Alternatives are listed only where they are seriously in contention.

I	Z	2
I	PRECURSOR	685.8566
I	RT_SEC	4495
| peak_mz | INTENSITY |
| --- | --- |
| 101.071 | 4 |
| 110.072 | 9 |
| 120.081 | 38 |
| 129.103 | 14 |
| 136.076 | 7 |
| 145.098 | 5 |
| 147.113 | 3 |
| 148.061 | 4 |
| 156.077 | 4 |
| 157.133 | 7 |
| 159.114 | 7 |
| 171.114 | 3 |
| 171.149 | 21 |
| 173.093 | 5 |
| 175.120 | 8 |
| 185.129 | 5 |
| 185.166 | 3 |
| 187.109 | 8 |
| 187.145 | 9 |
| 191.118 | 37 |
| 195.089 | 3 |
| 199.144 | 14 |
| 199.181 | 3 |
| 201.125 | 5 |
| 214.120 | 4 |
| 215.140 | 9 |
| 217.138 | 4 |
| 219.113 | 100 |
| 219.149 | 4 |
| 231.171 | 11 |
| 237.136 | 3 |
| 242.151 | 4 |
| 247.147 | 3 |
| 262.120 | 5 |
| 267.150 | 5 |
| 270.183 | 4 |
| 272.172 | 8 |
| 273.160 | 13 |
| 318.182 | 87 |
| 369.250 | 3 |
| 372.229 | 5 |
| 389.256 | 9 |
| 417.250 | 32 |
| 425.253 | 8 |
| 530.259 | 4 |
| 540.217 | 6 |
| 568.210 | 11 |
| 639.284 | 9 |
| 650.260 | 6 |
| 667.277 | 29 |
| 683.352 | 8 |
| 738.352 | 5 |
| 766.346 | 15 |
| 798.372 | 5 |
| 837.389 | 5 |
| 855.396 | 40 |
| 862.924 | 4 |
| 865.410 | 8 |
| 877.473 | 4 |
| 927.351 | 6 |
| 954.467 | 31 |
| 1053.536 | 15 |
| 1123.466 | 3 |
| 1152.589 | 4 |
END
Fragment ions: 425.253 (y4) | 683.352 (y7) | 798.372 (y8) | 855.396 (y9) | 954.467 (y10) | 1053.536 (y11) | 1152.589 (y12) | 219.113 (b2) | 318.182 (b3) | 417.250 (b4) | 171.114 (y2-18) | 270.183 (y3-18) | 837.389 (y9-18) | 191.118 (a2) | 389.256 (a4) | 171.149 (internal VV-28) | 195.089 (internal GH) | 199.144 (internal VV) | 219.149 (internal FV-28) | 237.136 (internal HV) | 247.147 (internal FV) | 110.072 (imm H) | 120.081 (imm F)
Top candidate: AFVVVGDSNGHVGL, high, 99%
Mods: none | Mass error: -0.3 ppm | Share of listed intensity explained: 63% | Bond coverage: 7 of 13 | Precursor neutral mass: 1369.699 Da

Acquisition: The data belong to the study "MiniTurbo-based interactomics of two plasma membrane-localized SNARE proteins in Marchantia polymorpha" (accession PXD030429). The sample material stems from Marchantia polymorpha. Proteolysis: trypsin. Instrument: Q Exactive (fragmentation by HCD).